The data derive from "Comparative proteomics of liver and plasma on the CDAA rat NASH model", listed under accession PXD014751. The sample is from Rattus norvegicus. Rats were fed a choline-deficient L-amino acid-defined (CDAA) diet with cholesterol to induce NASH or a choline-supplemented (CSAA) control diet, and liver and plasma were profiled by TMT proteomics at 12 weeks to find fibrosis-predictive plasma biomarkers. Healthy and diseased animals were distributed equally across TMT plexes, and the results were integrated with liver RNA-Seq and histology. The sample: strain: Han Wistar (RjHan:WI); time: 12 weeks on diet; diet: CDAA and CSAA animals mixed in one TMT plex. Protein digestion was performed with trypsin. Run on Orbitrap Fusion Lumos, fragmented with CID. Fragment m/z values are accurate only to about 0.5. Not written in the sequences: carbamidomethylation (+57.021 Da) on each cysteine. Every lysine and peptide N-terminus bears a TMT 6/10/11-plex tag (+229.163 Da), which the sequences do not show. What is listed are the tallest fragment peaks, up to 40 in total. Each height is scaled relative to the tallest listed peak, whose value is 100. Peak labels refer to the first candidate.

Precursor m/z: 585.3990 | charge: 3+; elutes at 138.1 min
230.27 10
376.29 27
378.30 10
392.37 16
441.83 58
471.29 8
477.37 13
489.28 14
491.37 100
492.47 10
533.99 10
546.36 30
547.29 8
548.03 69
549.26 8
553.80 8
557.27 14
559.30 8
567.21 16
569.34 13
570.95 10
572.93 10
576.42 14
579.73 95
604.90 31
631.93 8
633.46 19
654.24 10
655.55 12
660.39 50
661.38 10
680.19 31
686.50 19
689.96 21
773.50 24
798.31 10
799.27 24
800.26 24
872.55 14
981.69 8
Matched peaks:
491.37 → b5++
579.73 → precursor-H2O+++
548.03 → b6++
441.83 → b4++
660.39 → y4
604.90 → b7++
546.36 → y3
376.29 → y1
773.50 → y5
689.96 → b9++
633.46 → b8++
392.37 → b3++
872.55 → y6
489.28 → y2
661.38 → y4 isotope
471.29 → y2-H2O
547.29 → y3 isotope
981.69 → b5
559.30 → a1
Peptide candidates:
1. KPVVVINGLK (confidence 0.99)
Explained intensity: 68%
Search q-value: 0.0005
Observed mass: 1753.175 Da
Peptide ends: one end was not made by the enzyme
Order not fixed by the main ion series: K1-V3